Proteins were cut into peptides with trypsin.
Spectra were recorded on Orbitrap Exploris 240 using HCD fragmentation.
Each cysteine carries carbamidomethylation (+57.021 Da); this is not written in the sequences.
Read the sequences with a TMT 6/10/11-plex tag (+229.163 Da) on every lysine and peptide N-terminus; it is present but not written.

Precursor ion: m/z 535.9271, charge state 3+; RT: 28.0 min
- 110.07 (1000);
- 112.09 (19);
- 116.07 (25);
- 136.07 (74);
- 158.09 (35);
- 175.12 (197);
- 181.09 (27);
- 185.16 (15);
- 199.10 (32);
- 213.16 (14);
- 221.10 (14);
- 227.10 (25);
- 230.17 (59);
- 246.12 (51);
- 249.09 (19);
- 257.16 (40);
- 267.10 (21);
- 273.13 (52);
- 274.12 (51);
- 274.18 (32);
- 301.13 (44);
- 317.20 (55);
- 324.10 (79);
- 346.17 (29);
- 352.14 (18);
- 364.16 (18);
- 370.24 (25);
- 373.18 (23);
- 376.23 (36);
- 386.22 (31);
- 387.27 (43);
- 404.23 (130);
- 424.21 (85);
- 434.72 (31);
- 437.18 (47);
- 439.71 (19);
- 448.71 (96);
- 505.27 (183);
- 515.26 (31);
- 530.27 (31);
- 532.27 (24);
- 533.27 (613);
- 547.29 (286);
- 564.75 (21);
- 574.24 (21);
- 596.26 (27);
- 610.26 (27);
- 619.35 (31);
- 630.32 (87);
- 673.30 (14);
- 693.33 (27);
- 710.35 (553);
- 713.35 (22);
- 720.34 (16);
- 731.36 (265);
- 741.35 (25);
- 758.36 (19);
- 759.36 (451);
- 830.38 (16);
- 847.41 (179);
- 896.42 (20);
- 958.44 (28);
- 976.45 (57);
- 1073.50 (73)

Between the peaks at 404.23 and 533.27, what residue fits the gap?
They sit 129.04 apart, and that matches glutamate (E) (residue mass 129.04).

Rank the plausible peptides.
SSEPEHYCLVR (high, 99%)

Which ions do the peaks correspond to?
110.07 is H immonium, 112.09 is R-NH3 immonium, 136.07 is Y immonium, 158.09 is y1-NH3, 175.12 is y1, 185.16 is int LV-CO, 199.10 is int EP-CO, 213.16 is int LV, 227.10 is int EP, 230.17 is cleaved tag, 246.12 is int CL-CO, 249.09 is int EH-H2O, 257.16 is y2-NH3, 267.10 is int EH, 273.13 is int HY-CO, 274.12 is int CL, 274.18 is y2, 301.13 is int HY, 317.20 is b1, 324.10 is int YC, 364.16 is int PEH, 370.24 is y3-NH3, 373.18 is int CLV, 376.23 is a2, 386.22 is b2-H2O, 387.27 is y3, 404.23 is b2, 424.21 is y6++, 437.18 is int YCL, 439.71 is b6-H2O++, 448.71 is b6++, 505.27 is a3, 515.26 is b3-H2O, 530.27 is y4-NH3, 533.27 is b3, 547.29 is y4, 574.24 is int HYCL, 610.26 is b8++, 630.32 is b4, 693.33 is y5-NH3, 710.35 is y5, 731.36 is a5, 741.35 is b5-H2O, 759.36 is b5, 830.38 is y6-NH3, 847.41 is y6, 896.42 is b6, 958.44 is y7-H2O, 976.45 is y7, 1073.50 is y8